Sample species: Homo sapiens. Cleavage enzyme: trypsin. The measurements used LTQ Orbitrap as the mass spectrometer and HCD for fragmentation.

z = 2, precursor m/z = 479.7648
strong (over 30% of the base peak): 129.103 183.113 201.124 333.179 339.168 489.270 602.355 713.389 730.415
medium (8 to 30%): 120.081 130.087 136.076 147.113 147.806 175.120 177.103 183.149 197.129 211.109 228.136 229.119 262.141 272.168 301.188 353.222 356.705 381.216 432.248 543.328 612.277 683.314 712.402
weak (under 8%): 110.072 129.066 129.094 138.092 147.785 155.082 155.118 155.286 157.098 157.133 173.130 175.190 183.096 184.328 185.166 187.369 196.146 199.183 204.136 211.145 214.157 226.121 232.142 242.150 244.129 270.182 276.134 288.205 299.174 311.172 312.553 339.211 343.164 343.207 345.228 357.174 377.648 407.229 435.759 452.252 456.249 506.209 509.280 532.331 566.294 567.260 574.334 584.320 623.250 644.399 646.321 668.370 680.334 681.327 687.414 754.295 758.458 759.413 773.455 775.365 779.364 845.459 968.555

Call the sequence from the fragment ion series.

The precursor is at m/z 479.7648, its charge is 2+, and its neutral mass is 957.515 Da.

From the C-terminus, the y series, with water plus one proton (19.018) as its origin:
y1 147.113: +128.095 = K
y2 262.141: +115.028 = D
y3 333.179: +71.038 = A
y4 432.248: +99.069 = V
y5 489.270: +57.022 = G
y6 602.355: +113.085 = L/I
y7 730.415: +128.060 = Q
Beyond the last y ion, up to the whole peptide (MH+): 228.11 = a gap that fits D + L/I, or E + V, or M + P (order open)

b fragments, read from the N-terminus, starting with one proton (1.007):
b2 229.119: +228.112 = a gap that fits D + L/I, or E + V, or M + P (order open)
b3 357.174: +128.055 = Q

The steps fix <gap 228.112>QLGVADK, where a mass stands for residues that they leave open. L = Leu or Ile.

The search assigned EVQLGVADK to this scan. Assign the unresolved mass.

The gap of 228.112 is EV, calculated 228.111.
Peptide mass: 957.513 Da (calculated).

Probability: 0.99
Fragment assignments:
- y1-H2O, 129.10
- y1-NH3, 130.09
- y1, 147.11
- internal-GV, 157.10
- a2, 201.12
- b2-H2O, 211.11
- internal-QL-CO, 214.16
- internal-VQ, 228.14
- b2, 229.12
- internal-QL, 242.15
- y2-H2O, 244.13
- y2, 262.14
- internal-LGV, 270.18
- internal-QLG, 299.17
- y3, 333.18
- b3-H2O, 339.17
- internal-GVAD, 343.16
- y7-H2O++, 356.71
- b3, 357.17
- y4, 432.25
- b4-H2O, 452.25
- y5, 489.27
- b5-H2O, 509.28
- y6, 602.36
- y7-H2O, 712.40
- y7-NH3, 713.39
- y7, 730.42